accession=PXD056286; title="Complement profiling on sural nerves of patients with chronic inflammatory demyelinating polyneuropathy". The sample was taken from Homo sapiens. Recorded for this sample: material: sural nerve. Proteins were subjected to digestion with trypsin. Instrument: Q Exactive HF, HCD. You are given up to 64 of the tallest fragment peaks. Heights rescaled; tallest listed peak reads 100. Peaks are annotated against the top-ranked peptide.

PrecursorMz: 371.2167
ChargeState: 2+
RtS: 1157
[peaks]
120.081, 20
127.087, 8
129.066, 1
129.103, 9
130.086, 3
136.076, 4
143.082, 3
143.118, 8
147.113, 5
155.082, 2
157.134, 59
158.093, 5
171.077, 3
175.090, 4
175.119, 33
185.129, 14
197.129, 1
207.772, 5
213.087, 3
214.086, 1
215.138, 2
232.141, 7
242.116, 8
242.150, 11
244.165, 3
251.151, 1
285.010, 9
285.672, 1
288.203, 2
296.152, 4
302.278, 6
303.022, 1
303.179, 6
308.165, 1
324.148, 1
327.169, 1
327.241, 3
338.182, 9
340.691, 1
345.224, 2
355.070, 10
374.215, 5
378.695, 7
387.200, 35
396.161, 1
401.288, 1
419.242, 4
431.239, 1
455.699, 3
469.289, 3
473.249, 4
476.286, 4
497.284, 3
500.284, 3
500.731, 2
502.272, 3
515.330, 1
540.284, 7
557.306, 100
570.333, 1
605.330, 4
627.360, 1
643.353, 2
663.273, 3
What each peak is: a2 = 157.13; y1-NH3 = 158.09; y1 = 175.12; b2 = 185.13; int DP = 213.09; b3 = 242.15; y3 = 387.20; y4 = 500.28; y5-NH3 = 540.28; y5 = 557.31
Plausible peptides:
- ALGLDPR [moderate]
Neutral mass: 740.419 Da